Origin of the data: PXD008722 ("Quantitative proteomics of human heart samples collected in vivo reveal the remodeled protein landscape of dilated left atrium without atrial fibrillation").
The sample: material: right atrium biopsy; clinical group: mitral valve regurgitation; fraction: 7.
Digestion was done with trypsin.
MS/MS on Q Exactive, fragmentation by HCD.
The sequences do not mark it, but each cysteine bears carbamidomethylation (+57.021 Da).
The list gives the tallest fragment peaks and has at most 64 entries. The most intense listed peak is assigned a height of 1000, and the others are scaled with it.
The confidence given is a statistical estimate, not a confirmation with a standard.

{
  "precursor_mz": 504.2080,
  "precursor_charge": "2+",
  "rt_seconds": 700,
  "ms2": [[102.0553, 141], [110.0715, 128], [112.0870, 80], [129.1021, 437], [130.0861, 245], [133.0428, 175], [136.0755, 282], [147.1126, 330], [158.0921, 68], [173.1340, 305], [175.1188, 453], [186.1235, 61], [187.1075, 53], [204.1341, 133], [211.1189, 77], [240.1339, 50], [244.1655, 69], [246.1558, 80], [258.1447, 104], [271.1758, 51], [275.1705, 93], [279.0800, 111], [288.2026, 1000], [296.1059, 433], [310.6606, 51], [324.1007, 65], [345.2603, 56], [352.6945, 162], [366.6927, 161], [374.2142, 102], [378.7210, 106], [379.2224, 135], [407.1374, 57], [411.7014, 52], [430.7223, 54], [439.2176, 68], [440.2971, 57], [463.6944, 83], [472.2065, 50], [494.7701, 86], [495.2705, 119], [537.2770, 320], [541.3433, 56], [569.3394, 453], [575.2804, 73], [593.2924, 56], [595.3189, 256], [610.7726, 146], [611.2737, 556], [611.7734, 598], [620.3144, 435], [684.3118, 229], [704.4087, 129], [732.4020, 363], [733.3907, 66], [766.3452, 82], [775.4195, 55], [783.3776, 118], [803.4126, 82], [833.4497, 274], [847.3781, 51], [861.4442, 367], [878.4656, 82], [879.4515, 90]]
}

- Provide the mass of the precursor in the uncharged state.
  1006.401 Da. Working: subtract the proton mass 1.00728 from the m/z, then multiply by 2.

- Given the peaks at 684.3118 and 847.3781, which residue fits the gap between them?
  The separation is 163.0663, consistent with tyrosine (Y) at residue mass 163.0633.

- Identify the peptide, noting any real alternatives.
  * CYM(ox)YQAR [99%]

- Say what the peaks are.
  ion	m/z
y1	175.1188
y5-CH4SO	620.3144
a2	296.1059
y4	537.2770
imm. Y	136.0755
y5	684.3118
a1	133.0428
y6-CH4SO	783.3776
y3	374.2142
imm. R-NH3	112.0870
y2	246.1558
y1-NH3	158.0921
b2	324.1007
b3-CH4SO	407.1374
y6	847.3781
precursor-CH4SO^2+	472.2065

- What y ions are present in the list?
  y1, y2, y3, y4, y5 and y6.